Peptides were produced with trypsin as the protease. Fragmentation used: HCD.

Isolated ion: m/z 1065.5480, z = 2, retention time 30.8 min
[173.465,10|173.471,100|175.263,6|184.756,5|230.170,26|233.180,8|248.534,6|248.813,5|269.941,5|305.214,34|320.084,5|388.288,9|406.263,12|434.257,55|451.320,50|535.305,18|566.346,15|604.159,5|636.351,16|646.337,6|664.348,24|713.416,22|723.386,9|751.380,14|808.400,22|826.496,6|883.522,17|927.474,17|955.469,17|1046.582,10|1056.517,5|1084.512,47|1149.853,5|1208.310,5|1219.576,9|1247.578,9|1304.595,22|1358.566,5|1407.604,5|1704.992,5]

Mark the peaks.
y1 451.320
y2 566.346
y3 713.416
y4 826.496
y5 883.522
y6 1046.582
b1 434.257
b2 535.305
b3 664.348
b4 751.380
b5 808.400
b6 955.469
b7 1084.512
b8 1247.578
b9 1304.595
b3-H2O 646.337
a1 406.263
a3 636.351
a4 723.386
a6 927.474
a7 1056.517
a8 1219.576
cleaved tag 305.214

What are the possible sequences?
{"[+304.2054]-ETESGFEYGLFDK[+304.2054]": "99%"}